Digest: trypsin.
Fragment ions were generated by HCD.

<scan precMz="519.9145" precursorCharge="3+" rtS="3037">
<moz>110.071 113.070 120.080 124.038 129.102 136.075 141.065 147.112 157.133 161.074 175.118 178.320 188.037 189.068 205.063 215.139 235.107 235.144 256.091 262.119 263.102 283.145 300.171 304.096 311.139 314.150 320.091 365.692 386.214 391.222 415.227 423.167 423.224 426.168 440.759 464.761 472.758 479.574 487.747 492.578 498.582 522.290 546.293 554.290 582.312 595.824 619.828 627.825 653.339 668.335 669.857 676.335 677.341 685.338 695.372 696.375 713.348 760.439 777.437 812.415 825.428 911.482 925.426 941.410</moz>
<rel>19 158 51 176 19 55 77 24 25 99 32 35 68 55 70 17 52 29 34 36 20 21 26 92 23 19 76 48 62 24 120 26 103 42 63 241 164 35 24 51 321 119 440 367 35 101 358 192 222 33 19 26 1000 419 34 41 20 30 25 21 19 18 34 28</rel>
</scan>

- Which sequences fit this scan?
  GM[Oxidation]DFYVVMGRPGGR (very strong, 99%)

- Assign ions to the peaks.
  y(12)^2 (677.341), y(10)^2 (546.293), y(11)^2 (619.828), precursor-64^3 (498.582), y(9)^2 (464.761), y(8)^2 (415.227), int MG-28 (161.074), b(2)-64 (141.065), b(3) (320.091), b(2) (205.063), y(4) (386.214), int MG (189.068), imm Y (136.075), int DF-28 (235.107), imm F (120.080), y(7)^2 (365.692), int DFY (426.168), y(6)-17 (582.312), b(3)-64 (256.091), y(12)-18^2 (668.335), y(1) (175.118), y(6)^2 (300.171), int FY (311.139), y(8)-17 (812.415), int FY-28 (283.145), y(7)-17 (713.348), int DF (263.102), y(9)-17 (911.482)

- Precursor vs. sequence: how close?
  Error -0.7 ppm vs. calculated m/z 519.9149.

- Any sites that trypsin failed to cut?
  Missed cleavages: none.

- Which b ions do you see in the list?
  b2 and b3.